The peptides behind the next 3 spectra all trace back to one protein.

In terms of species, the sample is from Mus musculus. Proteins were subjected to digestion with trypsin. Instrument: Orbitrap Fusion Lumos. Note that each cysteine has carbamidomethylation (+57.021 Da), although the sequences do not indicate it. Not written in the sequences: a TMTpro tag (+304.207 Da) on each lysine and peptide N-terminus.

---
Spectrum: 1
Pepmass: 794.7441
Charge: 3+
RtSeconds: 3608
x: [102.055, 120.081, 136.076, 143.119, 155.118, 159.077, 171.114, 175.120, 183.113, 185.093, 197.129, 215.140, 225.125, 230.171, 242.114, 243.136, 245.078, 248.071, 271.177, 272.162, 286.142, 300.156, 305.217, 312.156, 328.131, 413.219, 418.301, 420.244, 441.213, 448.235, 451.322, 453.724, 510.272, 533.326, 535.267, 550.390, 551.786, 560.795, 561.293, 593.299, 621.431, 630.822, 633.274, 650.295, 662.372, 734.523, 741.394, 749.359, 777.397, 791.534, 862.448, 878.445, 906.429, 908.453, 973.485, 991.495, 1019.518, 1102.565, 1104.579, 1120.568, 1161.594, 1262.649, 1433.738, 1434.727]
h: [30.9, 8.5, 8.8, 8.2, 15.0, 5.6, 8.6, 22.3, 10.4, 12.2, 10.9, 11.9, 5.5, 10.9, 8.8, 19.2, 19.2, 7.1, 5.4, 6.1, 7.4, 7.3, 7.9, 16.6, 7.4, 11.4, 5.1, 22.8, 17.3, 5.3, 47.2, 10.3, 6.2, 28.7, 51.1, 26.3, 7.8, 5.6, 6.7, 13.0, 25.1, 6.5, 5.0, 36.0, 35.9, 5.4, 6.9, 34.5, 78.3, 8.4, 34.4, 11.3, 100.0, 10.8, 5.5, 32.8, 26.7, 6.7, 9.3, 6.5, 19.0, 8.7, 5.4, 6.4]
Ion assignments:
- b5, 906.429
- b4, 777.397
- y4, 535.267
- y5, 650.295
- b3, 662.372
- y6, 749.359
- y7, 862.448
- y8, 991.495
- Imm-E, 102.055
- b2, 533.326
- b6, 1019.518
- b1, 420.244
- y1, 175.120
- internal IE, 243.136
- internal ED, 245.078
- y10, 1161.594
- internal LT, 215.140
- a5, 878.445
- internal LT-H2O, 197.129
- y9, 1104.579
- y11, 1262.649
- internal GL, 171.114
- internal GL-CO, 143.119
- intact tag, 305.217
- internal GLE, 300.156
- internal SC, 248.071
- b7-H2O, 1102.565
- b7, 1120.568
- internal TGL, 272.162
- internal TG, 159.077
- internal IE-H2O, 225.125
- y8-H2O, 973.485
- y2-NH3, 271.177
- y3, 448.235
- y5-NH3, 633.274
Assignment: DIEDELTTGLELVDSCIR
Estimated confidence: 99%

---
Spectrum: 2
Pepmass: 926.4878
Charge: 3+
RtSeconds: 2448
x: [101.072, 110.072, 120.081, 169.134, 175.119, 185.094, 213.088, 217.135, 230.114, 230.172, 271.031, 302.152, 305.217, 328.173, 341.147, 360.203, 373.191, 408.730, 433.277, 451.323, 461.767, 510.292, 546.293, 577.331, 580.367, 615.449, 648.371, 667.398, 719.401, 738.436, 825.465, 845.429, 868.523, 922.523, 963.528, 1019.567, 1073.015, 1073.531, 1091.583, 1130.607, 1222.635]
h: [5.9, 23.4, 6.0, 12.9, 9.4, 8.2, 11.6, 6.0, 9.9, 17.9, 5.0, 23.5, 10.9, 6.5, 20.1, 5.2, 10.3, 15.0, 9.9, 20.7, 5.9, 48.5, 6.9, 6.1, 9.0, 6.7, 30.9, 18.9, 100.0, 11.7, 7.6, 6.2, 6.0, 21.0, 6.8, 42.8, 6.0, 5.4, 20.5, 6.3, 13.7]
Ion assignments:
- b5, 719.401
- y7^2, 510.292
- y7, 1019.567
- b4, 648.371
- internal PFG, 302.152
- y6, 922.523
- y1, 451.323
- b9, 1091.583
- internal PDQ, 341.147
- y3, 667.398
- b10, 1222.635
- y4, 738.436
- internal PD, 213.088
- intact tag, 305.217
- internal APFG, 373.191
- b1, 433.277
- y2, 580.367
- internal PS, 185.094
- y5, 825.465
- b7, 963.528
- internal MPV, 328.173
- y8-NH3, 1130.607
- b3, 577.331
- Imm-F, 120.081
- Imm-Q, 101.072
- y6^2, 461.767
Assignment: QSGAAPFGAMPVPDQPPSASEK
Estimated confidence: 99%

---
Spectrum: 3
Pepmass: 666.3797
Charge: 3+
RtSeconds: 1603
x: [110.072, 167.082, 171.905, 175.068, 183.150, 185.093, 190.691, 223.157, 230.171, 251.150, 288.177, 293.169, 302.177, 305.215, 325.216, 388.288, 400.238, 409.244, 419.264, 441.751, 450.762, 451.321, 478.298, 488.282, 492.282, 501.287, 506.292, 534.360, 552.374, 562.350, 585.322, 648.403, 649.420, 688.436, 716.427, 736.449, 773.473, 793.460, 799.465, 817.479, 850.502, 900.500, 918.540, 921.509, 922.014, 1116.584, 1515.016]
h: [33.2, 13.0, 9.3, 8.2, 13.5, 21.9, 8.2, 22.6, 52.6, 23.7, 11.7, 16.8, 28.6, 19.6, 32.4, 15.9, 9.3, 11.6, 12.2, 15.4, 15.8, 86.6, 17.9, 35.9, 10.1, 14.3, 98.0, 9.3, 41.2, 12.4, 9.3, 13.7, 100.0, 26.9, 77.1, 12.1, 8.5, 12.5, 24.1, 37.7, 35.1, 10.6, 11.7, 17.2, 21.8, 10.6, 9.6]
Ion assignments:
- y3, 649.420
- b3, 506.292
- y1, 451.321
- b5, 716.427
- y2, 552.374
- b6, 817.479
- b3-H2O, 488.282
- y6, 850.502
- y3^2, 325.216
- a5, 688.436
- b6-H2O, 799.465
- internal SP, 185.093
- intact tag, 305.215
- a3, 478.298
- internal SP-H2O, 167.082
- y5, 793.460
- b2, 419.264
- y4, 736.449
- b7, 918.540
- b7-H2O, 900.500
- b4-H2O, 585.322
- y2-H2O, 534.360
Assignment: GGSPLTTTQGGSPTK
Estimated confidence: 99%

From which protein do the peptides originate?
Catenin delta-2 (Ctnnd2, O35927).

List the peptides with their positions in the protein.
QSGAAPFGAMPVPDQPPSASEK (6-27), DIEDELTTGLELVDSCIR (112-129), GGSPLTTTQGGSPTK (262-276).

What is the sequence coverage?
covered=55; length=1247 residues; coverage=4%